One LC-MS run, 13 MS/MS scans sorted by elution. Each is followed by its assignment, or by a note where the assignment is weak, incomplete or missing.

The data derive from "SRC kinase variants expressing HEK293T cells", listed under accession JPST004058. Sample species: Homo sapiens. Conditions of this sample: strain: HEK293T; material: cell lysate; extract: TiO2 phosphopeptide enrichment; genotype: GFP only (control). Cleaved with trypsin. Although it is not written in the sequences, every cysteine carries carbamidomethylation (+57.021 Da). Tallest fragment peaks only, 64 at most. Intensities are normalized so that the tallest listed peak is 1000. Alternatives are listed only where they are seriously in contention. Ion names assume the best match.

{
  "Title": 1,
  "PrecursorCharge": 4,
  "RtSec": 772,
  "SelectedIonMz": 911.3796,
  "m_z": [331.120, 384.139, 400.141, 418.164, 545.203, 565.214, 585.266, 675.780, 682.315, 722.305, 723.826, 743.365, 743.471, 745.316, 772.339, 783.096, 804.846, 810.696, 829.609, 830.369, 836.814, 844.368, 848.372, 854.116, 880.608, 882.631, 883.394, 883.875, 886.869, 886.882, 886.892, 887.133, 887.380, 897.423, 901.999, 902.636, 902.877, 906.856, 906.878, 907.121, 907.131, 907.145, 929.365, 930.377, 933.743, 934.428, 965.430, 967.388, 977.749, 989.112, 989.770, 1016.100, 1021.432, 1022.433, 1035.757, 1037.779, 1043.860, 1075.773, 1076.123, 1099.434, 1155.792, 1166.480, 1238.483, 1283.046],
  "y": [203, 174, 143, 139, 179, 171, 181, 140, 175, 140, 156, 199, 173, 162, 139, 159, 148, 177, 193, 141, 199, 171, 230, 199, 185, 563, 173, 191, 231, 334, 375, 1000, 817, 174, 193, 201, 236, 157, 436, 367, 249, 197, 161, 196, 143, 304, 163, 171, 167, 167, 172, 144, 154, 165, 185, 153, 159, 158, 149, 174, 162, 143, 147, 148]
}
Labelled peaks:
| m/z | ion |
|---|---|
| 743.365 | y7 |
| 772.339 | y15^2 |
| 897.423 | y17^2 +LH |
| 1021.432 | y28^3 |
| 1075.773 | y29^3 +Y |
| 331.120 | b4 |
| 418.164 | b5 +S |
| 929.365 | b26^3 |
| 967.388 | b27^3 +N |
| 400.141 | b5-18 |
| 886.882 | prec-98^4 |
| 906.878 | prec-18^4 |
| 907.121 | prec-17^4 |
| 887.133 | prec-98^4 13C |
| 887.380 | prec-98^4 13C2 |
| 907.131 | prec-18^4 13C |
Possible sequences:
- DGGTSYS[Phospho]PQENSHNHSALHSSNSHSSNPSNNPSK 30%
- DGGTSY[Phospho]SPQENSHNHSALHSSNSHSSNPSNNPSK 10%
- DGGTS[Phospho]YSPQENSHNHSALHSSNSHSSNPSNNPSK 5%
Same sequence; the site is what is uncertain.

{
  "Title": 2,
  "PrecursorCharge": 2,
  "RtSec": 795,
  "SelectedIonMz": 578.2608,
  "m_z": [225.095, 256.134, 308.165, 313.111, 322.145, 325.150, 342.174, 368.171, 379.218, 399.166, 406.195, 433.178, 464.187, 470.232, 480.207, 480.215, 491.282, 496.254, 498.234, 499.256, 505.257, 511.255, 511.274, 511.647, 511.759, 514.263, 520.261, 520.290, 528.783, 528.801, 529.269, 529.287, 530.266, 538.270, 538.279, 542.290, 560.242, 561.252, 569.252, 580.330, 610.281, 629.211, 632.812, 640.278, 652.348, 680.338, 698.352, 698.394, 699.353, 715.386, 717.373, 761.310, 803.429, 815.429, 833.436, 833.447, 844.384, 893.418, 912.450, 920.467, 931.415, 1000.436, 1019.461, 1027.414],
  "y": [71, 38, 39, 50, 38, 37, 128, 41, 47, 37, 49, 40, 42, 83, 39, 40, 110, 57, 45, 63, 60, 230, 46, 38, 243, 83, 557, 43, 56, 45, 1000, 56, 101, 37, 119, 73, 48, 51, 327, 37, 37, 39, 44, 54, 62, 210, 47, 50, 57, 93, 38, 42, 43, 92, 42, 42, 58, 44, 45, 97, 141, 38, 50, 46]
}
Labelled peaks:
| m/z | ion |
|---|---|
| 844.384 | y8 |
| 931.415 | y9 +S |
| 225.095 | b2 +HS |
| 399.166 | b4 +SS |
| 498.234 | b5 +V |
| 698.352 | b7 +SL |
| 640.278 | y6-18 |
| 833.436 | y9-98 |
| 920.467 | y10-98 |
| 1000.436 | y10-18 |
| 480.215 | b5-18 |
| 680.338 | b7-18 |
| 529.269 | prec-98^2 |
| 569.252 | prec-18^2 |
Possible sequences:
- HSSSVSLSS[Phospho]GK 35%
- HSSSVS[Phospho]LSSGK 30%
- HSSSVSLS[Phospho]SGK 25%
Same sequence; the site is what is uncertain.
Taxon: Homo sapiens

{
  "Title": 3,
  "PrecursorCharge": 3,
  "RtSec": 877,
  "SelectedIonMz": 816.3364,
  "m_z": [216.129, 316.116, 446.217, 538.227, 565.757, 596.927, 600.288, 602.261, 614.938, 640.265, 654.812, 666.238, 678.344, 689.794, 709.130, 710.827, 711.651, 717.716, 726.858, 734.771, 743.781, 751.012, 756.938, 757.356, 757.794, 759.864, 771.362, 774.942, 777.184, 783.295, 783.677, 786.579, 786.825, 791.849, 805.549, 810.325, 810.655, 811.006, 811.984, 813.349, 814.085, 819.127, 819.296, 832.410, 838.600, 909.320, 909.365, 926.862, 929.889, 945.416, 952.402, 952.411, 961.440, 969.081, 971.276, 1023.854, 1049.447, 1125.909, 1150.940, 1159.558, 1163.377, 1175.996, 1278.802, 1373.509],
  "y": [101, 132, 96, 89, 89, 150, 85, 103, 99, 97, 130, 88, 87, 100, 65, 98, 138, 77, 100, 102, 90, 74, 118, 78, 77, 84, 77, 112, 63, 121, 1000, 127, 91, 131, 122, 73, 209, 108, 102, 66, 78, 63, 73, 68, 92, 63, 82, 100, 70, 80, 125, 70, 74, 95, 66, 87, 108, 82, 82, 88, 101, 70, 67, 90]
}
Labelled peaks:
| m/z | ion |
|---|---|
| 446.217 | y4 |
| 832.410 | y8 |
| 961.440 | y9 +E |
| 640.265 | y11^2 +T[Phospho]H |
| 743.781 | b12^2 |
| 909.320 | b15^2 +ESD |
| 1150.940 | b20^2 |
| 666.238 | b11-18^2 |
| 734.771 | b12-18^2 |
| 952.402 | b17-98^2 |
| 783.677 | prec-98^3 |
| 810.325 | prec-18^3 |
| 810.655 | prec-17^3 |
Possible sequences:
- RQRGSETGS[Phospho]ET[Phospho]HESDLAPSDK 30%
- RQRGS[Phospho]ET[Phospho]GSETHESDLAPSDK 15%
- RQRGS[Phospho]ETGSET[Phospho]HESDLAPSDK 15%
- RQRGS[Phospho]ETGS[Phospho]ETHESDLAPSDK 15%
Same sequence; the site is what is uncertain.

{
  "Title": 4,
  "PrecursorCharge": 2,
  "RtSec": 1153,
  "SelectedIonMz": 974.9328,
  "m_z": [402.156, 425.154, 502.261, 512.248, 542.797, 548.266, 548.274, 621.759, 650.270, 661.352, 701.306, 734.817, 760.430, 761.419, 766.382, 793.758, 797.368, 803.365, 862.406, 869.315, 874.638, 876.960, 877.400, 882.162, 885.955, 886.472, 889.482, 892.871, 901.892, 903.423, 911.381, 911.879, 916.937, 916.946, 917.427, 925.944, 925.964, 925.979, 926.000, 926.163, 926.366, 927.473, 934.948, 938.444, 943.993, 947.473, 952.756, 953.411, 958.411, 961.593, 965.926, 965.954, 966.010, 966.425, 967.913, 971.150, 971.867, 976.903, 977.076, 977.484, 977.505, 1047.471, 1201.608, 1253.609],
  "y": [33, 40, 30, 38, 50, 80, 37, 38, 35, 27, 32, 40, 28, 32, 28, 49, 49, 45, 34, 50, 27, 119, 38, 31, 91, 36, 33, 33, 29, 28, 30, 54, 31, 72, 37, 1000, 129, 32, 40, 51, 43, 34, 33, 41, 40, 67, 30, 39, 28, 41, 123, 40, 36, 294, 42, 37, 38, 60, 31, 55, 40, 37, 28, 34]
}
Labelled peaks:
| m/z | ion |
|---|---|
| 548.266 | y5 |
| 661.352 | y6 +I |
| 760.430 | y7 +V |
| 1201.608 | y11 |
| 425.154 | b3 +TRS[Phospho] |
| 701.306 | b11^2 |
| 901.892 | b15^2 |
| 797.368 | y14-98^2 |
| 650.270 | b5-98 |
| 892.871 | b15-18^2 |
| 925.944 | prec-98^2 |
| 965.926 | prec-18^2 |
| 966.425 | prec-17^2 |
Possible sequences:
- TRS[Phospho]RS[Phospho]PESQVIGENTK 70%
- T[Phospho]RSRS[Phospho]PESQVIGENTK 10%
Same sequence; the site is what is uncertain.
Taxon: Homo sapiens

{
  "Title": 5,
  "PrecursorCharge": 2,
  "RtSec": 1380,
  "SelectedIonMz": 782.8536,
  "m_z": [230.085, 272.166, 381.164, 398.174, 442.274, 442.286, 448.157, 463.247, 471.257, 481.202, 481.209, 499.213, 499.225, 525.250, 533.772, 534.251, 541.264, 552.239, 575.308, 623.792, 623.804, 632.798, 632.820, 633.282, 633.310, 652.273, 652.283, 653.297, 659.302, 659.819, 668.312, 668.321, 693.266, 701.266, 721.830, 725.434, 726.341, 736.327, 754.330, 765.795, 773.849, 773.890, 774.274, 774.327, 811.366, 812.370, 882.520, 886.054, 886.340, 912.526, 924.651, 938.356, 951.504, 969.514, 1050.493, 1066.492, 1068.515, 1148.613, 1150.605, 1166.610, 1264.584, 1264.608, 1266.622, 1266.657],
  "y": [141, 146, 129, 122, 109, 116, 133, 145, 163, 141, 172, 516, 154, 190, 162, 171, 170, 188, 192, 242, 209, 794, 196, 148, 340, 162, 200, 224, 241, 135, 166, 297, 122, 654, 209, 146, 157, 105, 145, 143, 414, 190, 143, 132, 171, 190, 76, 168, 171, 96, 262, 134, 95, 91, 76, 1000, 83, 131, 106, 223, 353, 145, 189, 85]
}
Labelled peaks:
| m/z | ion |
|---|---|
| 442.274 | y4 |
| 811.366 | y7 +STT[Phospho] |
| 1066.492 | y10 +PGT |
| 1264.584 | y12 +PT |
| 632.798 | y12^2 |
| 668.321 | y13^2 +A |
| 398.174 | b4 |
| 499.213 | b5 +T |
| 653.297 | b7 +PG |
| 754.330 | b8 +T |
| 1166.610 | y12-98 |
| 623.792 | y12-18^2 |
| 659.302 | y13-18^2 |
| 481.202 | b5-18 |
| 736.327 | b8-18 |
| 726.341 | a8 |
| 773.849 | prec-18^2 |
| 774.327 | prec-17^2 |
| 541.264 | int PTPGTS |
Possible sequences:
- NDAPTPGTSTT[Phospho]PGLR 75%
- NDAPTPGTST[Phospho]TPGLR 10%
- NDAPTPGTS[Phospho]TTPGLR 10%
Same sequence; the site is what is uncertain.
Taxon: Homo sapiens

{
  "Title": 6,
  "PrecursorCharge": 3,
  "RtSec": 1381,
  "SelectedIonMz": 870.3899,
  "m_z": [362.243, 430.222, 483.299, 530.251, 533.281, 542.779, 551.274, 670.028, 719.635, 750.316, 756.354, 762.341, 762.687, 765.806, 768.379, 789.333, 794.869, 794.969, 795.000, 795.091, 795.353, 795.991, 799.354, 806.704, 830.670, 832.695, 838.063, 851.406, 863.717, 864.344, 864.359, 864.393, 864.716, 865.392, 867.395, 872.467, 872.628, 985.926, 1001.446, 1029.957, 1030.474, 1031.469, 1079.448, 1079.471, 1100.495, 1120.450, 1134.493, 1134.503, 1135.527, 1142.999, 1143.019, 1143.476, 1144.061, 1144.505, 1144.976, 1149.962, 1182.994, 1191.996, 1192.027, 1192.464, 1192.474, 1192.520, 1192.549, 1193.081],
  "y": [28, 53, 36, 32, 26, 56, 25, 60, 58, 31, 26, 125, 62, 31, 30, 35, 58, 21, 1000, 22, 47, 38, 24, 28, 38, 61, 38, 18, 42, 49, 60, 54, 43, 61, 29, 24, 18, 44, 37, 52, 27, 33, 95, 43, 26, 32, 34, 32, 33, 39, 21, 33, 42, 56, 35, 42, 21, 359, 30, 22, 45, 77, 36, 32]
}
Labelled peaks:
| m/z | ion |
|---|---|
| 362.243 | y3 +SKK |
| 551.274 | y9^2 |
| 985.926 | y16^2 |
| 1143.476 | y19^2 +EGE |
| 1191.996 | y20^2 +P |
| 795.000 | y20^3 |
| 832.695 | y21^3 +L |
| 768.379 | b7 |
| 1001.446 | y17-98^2 |
| 1029.957 | y18-98^2 |
| 1142.999 | y20-98^2 |
| 1182.994 | y20-18^2 |
| 851.406 | b8-18 |
| 864.393 | prec-18^3 |
| 864.716 | prec-17^3 |
Possible sequences:
- LLPEGEETLES[Phospho]DDEKDEHTSKK 35%
- LLPEGEETLESDDEKDEHT[Phospho]SKK 30%
- LLPEGEETLESDDEKDEHTS[Phospho]KK 15%
- LLPEGEET[Phospho]LESDDEKDEHTSKK 10%
Same sequence; the site is what is uncertain.
Taxon: Homo sapiens

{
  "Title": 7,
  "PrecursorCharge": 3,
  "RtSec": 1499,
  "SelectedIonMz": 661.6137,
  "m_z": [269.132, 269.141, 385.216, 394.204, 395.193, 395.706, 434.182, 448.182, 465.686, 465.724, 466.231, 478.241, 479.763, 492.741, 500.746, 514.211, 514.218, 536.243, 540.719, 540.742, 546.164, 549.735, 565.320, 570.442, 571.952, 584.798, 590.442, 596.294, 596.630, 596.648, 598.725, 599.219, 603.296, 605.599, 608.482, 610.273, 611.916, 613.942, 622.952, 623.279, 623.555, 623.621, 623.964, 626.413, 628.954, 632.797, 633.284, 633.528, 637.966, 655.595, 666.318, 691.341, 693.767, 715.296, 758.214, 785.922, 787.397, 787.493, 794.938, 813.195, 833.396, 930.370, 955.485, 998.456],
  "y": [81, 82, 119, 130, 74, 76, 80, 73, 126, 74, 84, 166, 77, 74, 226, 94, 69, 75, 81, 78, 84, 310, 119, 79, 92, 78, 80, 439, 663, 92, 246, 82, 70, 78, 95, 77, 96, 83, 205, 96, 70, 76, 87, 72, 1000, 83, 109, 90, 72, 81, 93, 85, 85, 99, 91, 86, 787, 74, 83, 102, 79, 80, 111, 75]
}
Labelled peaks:
| m/z | ion |
|---|---|
| 787.397 | y7 |
| 394.204 | y7^2 |
| 955.485 | y9 +PA |
| 478.241 | y9^2 |
| 610.273 | y11^2 +PS[Phospho] |
| 693.767 | y12^2 +S[Phospho] |
| 385.216 | b3 +ERV |
| 598.725 | b10^2 |
| 666.318 | b6-98 |
| 930.370 | b8-98 |
| 465.686 | b8-98^2 |
| 514.218 | b9-98^2 |
| 549.735 | b10-98^2 |
| 628.954 | prec-98^3 |
Possible sequences:
- ERVPDS[Phospho]PS[Phospho]PAPSLEEGR 90%
Precursor error: +0.5 ppm | Taxon: Homo sapiens | Order not fixed by the main ion series: E1-V3, P4-D5, P7-S8, P9-A10, P11-R17

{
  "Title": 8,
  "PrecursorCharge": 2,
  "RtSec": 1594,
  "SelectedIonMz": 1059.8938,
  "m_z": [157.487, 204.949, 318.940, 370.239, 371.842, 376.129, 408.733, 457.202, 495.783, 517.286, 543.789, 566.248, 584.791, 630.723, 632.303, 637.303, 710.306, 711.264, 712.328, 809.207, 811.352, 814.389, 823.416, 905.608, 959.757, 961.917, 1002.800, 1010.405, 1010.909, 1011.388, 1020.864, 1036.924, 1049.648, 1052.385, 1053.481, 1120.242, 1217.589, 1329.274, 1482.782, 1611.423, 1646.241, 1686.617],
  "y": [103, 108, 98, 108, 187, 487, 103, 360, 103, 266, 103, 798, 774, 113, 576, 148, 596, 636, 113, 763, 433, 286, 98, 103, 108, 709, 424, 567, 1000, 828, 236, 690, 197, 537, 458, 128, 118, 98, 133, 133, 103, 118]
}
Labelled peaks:
| m/z | ion |
|---|---|
| 710.306 | y5 |
| 811.352 | y6 +T |
| 1053.481 | y8 +LE |
| 376.129 | b3 +CQS |
| 809.207 | b6 +VS[Phospho]S[Phospho] |
| 1010.909 | prec-98^2 |
Possible sequences:
- CQSVS[Phospho]S[Phospho]AGELETENYER 85%
Precursor error: +3.8 ppm | Taxon: Homo sapiens | Order not fixed by the main ion series: C1-S3, V4-S6, A7-E9, L10-E11, E13-R17

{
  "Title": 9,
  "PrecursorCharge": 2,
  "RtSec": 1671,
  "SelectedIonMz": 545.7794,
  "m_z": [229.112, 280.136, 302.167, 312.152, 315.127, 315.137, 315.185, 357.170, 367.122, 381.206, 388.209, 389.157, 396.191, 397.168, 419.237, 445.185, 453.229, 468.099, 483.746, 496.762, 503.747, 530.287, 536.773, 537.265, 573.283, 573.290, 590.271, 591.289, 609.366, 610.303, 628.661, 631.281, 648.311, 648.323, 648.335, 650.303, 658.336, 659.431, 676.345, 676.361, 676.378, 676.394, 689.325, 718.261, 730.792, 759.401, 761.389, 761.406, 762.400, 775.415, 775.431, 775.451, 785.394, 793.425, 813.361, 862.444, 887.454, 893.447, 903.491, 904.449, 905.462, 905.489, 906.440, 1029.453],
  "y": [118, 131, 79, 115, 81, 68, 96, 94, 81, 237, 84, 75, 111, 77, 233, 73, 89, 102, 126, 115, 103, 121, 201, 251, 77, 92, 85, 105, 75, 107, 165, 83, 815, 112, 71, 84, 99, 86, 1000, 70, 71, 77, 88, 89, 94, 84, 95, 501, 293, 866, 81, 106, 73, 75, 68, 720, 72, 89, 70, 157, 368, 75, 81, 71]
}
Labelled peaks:
| m/z | ion |
|---|---|
| 591.289 | y5 |
| 648.311 | y6 +G |
| 761.406 | y7 +I |
| 381.206 | y7^2 |
| 862.444 | y8 +T |
| 631.281 | y6-17 |
| 312.152 | b3-18 |
| 302.167 | a3 |
| 536.773 | prec-18^2 |
| 537.265 | prec-17^2 |
| 445.185 | int GQMQ |
Possible sequences:
- DLTIGQMQGK 90%
Precursor error: -4.2 ppm | Taxon: Homo sapiens | Order not fixed by the main ion series: D1-L2, Q6-K10

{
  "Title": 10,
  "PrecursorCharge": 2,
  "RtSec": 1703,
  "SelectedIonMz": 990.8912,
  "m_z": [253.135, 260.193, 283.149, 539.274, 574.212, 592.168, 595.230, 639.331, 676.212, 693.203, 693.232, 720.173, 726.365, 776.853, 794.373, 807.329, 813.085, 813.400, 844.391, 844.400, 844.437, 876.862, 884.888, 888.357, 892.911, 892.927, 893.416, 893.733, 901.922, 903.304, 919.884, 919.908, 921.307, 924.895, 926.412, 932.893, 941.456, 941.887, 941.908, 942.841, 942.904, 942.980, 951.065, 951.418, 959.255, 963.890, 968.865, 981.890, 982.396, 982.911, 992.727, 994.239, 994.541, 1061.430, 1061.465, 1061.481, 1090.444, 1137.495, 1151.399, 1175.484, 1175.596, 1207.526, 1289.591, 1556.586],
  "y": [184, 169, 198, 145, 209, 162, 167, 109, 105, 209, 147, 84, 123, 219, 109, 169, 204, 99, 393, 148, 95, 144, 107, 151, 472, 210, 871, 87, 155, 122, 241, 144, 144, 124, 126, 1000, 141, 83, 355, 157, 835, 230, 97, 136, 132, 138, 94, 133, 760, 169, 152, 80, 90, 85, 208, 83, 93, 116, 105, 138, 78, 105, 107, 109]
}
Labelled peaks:
| m/z | ion |
|---|---|
| 844.391 | y7 |
| 1175.484 | y10 +DSE |
| 693.203 | b5 |
| 921.307 | b7 +LD |
| 1556.586 | b13 |
| 595.230 | b5-98 |
| 903.304 | b7-18 |
| 941.908 | prec-98^2 |
| 981.890 | prec-18^2 |
| 982.396 | prec-17^2 |
Possible sequences:
- RTS[Phospho]S[Phospho]TLDSEGTFNSYR 20%
- RTS[Phospho]ST[Phospho]LDSEGTFNSYR 20%
- RTSS[Phospho]T[Phospho]LDSEGTFNSYR 15%
- RT[Phospho]SST[Phospho]LDSEGTFNSYR 10%
Same sequence; the site is what is uncertain.

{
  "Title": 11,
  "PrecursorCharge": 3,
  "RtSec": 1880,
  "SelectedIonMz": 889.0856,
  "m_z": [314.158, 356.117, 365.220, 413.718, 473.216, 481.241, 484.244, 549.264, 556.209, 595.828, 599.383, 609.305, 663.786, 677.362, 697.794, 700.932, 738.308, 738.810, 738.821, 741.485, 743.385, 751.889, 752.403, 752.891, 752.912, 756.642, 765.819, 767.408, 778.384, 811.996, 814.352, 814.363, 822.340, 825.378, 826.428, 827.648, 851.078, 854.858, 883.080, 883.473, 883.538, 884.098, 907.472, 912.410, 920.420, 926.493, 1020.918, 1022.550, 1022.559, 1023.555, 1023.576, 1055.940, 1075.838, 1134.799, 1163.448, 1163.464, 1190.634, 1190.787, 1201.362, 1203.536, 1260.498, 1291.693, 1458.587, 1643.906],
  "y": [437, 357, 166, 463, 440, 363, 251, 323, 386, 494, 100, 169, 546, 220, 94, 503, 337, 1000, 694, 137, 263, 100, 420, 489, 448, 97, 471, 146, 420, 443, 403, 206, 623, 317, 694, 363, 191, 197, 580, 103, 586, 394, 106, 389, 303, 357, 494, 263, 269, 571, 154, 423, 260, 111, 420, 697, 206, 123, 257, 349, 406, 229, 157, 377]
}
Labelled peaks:
| m/z | ion |
|---|---|
| 826.428 | y8 |
| 413.718 | y8^2 |
| 1022.550 | y10 +PV |
| 1190.634 | y12 +PA |
| 595.828 | y12^2 |
| 1291.693 | y13 +T |
| 751.889 | y15^2 +PN |
| 484.244 | b5 |
| 1163.464 | b11 |
| 1260.498 | b12 +P |
| 907.472 | y9-18 |
| 743.385 | y15-17^2 |
| 1458.587 | b14-17 |
| 883.080 | prec-18^3 |
| 365.220 | int PAPV |
| 481.241 | int PNTPA |
Possible sequences:
- TPTPST[Phospho]PGDTQPNTPAPVPPAEDGIK 50%
- TPTPSTPGDT[Phospho]QPNTPAPVPPAEDGIK 15%
- T[Phospho]PTPSTPGDTQPNTPAPVPPAEDGIK 10%
- TPTPS[Phospho]TPGDTQPNTPAPVPPAEDGIK 5%
Same sequence; the site is what is uncertain.

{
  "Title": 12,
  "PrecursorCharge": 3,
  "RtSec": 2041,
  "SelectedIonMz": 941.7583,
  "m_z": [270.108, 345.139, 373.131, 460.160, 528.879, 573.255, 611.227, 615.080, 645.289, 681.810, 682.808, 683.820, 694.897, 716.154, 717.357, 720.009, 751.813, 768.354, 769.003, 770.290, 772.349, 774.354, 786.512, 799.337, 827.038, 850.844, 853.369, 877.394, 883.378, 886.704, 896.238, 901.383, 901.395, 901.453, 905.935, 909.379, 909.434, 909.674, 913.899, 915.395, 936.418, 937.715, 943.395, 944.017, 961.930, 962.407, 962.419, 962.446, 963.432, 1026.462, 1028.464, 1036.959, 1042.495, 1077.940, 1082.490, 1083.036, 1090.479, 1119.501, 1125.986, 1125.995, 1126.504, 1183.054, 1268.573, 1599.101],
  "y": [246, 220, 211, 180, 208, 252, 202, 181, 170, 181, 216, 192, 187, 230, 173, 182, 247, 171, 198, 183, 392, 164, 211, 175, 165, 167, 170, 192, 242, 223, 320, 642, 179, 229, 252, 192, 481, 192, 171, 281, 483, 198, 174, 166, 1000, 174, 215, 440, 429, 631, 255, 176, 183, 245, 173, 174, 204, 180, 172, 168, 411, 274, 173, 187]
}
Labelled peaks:
| m/z | ion |
|---|---|
| 961.930 | y18^2 |
| 1026.462 | y19^2 +E |
| 1090.479 | y20^2 +Q |
| 1125.995 | y21^2 +A |
| 1268.573 | y24^2 +GDL |
| 345.139 | b4 |
| 460.160 | b5 +D |
| 573.255 | b6 +L |
| 772.349 | b8 +AQ |
| 901.395 | b9 +E |
| 799.337 | y14-17^2 |
| 270.108 | b3-18 |
| 883.378 | b9-18 |
| 1126.504 | y21^2 13C |
Possible sequences:
- ATDGDLAQEPGPGLTFEDSGNPKS[Phospho]PDK 70%
- ATDGDLAQEPGPGLTFEDS[Phospho]GNPKSPDK 15%
Same sequence; the site is what is uncertain.
Taxon: Homo sapiens

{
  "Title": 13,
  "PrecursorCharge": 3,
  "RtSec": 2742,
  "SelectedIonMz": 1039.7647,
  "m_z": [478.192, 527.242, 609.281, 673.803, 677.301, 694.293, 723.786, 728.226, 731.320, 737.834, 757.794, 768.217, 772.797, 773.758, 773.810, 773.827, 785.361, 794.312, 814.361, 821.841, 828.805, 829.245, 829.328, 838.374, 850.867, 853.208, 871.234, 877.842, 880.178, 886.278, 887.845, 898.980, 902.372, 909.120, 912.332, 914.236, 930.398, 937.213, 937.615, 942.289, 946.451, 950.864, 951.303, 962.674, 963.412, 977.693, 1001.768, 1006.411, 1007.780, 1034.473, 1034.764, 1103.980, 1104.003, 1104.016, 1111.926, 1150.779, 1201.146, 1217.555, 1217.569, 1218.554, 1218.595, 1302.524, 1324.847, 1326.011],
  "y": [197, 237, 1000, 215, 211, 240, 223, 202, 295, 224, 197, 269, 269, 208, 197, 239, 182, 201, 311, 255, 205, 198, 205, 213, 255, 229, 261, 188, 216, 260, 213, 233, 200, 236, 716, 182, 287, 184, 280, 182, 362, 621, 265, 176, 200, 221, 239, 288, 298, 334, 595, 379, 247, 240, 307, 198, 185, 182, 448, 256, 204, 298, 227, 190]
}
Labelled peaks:
| m/z | ion |
|---|---|
| 1217.555 | y11 |
| 609.281 | y11^2 |
| 673.803 | y12^2 +E |
| 737.834 | y13^2 +Q |
| 731.320 | b8 |
| 912.332 | b9 +T[Phospho] |
| 785.361 | y6-17 |
| 814.361 | b9-98 |
| 527.242 | int PTAQE |
| 1218.554 | y11 13C |
Possible sequences:
- AIGSGESET[Phospho]PPST[Phospho]PTAQEPSSSGGFEFFR 25%
- AIGSGES[Phospho]ETPPST[Phospho]PTAQEPSSSGGFEFFR 15%
- AIGSGESET[Phospho]PPS[Phospho]TPTAQEPSSSGGFEFFR 10%
- AIGS[Phospho]GESETPPST[Phospho]PTAQEPSSSGGFEFFR 10%
Same sequence; the site is what is uncertain.